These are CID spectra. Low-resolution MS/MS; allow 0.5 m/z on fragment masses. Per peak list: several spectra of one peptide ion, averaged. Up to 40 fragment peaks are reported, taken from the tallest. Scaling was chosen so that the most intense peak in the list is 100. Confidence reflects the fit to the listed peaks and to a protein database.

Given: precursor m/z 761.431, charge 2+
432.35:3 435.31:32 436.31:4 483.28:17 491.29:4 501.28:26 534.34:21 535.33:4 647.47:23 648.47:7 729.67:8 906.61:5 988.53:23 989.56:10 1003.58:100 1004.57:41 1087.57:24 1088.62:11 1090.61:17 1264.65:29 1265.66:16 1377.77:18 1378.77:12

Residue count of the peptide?
Number of residues: 12.

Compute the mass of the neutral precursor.
The calculation (m/z − 1.00728) × 2 returns 1520.847 Da.

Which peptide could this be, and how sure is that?
* [+144.1021]-LSSSPC[+57.0215]VLVSGK[+144.1021] [99%]

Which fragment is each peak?
432.35: b3 | 435.31: y3 | 436.31: y3 13C | 491.29: a4 | 501.28: b4-H2O | 534.34: y4 | 535.33: y4 13C | 647.47: y5 | 648.47: y5 13C | 906.61: y7 | 988.53: b8 | 989.56: b8 13C | 1003.58: y8 | 1004.57: y8 13C | 1087.57: b9 | 1088.62: b9 13C | 1090.61: y9 | 1264.65: y11 | 1265.66: y11 13C